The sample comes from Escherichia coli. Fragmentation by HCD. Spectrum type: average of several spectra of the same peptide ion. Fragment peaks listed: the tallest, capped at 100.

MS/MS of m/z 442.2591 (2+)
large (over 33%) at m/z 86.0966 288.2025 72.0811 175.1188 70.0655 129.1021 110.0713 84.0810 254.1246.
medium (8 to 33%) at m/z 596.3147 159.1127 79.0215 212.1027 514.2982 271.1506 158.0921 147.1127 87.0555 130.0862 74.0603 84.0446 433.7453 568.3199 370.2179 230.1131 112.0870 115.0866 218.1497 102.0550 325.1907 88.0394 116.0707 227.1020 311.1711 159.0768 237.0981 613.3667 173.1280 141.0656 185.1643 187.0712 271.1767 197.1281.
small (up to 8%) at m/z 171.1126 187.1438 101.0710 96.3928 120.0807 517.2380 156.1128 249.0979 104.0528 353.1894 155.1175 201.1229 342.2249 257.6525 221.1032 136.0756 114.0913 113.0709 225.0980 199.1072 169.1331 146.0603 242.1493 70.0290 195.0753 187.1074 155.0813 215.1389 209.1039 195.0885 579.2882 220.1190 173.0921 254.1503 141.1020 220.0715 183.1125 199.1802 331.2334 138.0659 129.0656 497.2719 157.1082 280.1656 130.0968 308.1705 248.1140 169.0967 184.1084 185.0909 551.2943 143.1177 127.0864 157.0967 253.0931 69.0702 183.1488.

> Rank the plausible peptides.
#1 NRVPEIR | 95%

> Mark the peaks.
70.0655 (P immonium) | 72.0811 (V immonium) | 84.0446 (E-H2O immonium) | 86.0966 (L/I immonium) | 87.0555 (a1+) | 102.0550 (E immonium) | 112.0870 (R-NH3 immonium) | 157.1082 (y1-H2O+) | 158.0921 (y1-NH3+) | 169.1331 (VP-CO internal) | 175.1188 (y1+) | 197.1281 (VP internal) | 199.1072 (PE-CO internal) | 227.1020 (PE internal) | 254.1246 (b2-NH3+) | 257.6525 (y4++) | 271.1506 (b2+) | 271.1767 (y2-NH3+) | 288.2025 (y2+) | 342.2249 (a3+) | 353.1894 (b3-NH3+) | 370.2179 (b3+) | 433.7453 (prec-NH3++) | 497.2719 (y4-NH3+) | 514.2982 (y4+) | 568.3199 (a5+) | 579.2882 (b5-NH3+) | 596.3147 (b5+) | 613.3667 (y5+)